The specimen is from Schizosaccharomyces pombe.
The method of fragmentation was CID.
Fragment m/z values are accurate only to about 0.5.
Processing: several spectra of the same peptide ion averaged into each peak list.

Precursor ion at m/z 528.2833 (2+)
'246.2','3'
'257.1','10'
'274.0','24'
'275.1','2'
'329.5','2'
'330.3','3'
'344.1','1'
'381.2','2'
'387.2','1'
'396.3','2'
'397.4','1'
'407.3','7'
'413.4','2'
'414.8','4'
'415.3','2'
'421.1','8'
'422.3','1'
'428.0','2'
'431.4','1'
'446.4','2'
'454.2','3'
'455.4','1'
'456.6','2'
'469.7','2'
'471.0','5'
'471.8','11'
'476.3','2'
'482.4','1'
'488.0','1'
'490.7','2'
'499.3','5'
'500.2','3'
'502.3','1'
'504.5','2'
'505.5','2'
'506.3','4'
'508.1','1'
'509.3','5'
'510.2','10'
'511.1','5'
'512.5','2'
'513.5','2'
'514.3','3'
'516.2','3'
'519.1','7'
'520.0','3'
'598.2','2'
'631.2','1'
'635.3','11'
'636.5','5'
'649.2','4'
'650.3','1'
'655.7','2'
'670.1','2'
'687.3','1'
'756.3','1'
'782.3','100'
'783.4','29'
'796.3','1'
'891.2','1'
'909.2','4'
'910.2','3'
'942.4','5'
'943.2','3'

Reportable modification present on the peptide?
Yes, it bears carbamidomethylation on C2.

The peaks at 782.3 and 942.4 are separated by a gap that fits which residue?
With a residue mass of 160.0, cysteine (C) with carbamidomethylation matches the gap of 160.1.

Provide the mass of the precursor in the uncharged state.
A neutral mass of 1054.552 Da follows from (m/z − 1.00728) × 2.

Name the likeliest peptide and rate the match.
LC[Carbamidomethyl]FIDFIK - 0.99

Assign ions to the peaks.
y6 (782.3); y6 isotope (783.4); b2 (274.0); y5 (635.3); y7^2+ (471.8); b2-17 (257.1); b3 (421.1); y3 (407.3); y7 (942.4); b5 (649.2); b4-18 (516.2); b3 isotope (422.3); b5 isotope (650.3)